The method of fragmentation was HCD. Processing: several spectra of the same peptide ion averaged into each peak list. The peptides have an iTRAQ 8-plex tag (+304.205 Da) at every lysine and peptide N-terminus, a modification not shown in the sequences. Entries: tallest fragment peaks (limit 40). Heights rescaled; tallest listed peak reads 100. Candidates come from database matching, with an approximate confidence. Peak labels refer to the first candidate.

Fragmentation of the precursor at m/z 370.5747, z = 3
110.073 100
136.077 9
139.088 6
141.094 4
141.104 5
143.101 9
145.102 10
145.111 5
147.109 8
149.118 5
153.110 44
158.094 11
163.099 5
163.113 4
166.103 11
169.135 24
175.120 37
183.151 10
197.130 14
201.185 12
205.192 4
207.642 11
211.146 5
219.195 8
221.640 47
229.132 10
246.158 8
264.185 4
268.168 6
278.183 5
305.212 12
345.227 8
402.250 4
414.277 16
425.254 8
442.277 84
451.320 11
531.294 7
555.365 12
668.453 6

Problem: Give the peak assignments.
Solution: 110.07 is imm H, 442.28 is b1, 221.64 is b1²⁺, 175.12 is y1, 169.14 is PV-CO internal, 414.28 is a1, 197.13 is PV internal, 555.37 is b2, 305.21 is whole tag, 158.09 is y1-NH3, 183.15 is LP-CO internal, 229.13 is y2-NH3, 345.23 is y3, 246.16 is y2, 425.25 is y4-NH3, 268.17 is PVA internal, 668.45 is b3, 211.15 is LP internal, 278.18 is b2²⁺

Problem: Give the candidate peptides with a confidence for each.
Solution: HLLPVAR
Est. probability: 0.99

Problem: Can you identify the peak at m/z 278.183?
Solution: The annotation at m/z 278.183 is b2²⁺, which stands for the first 2 residues (HL), charge 2+.

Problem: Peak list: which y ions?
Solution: y1, y2 and y3.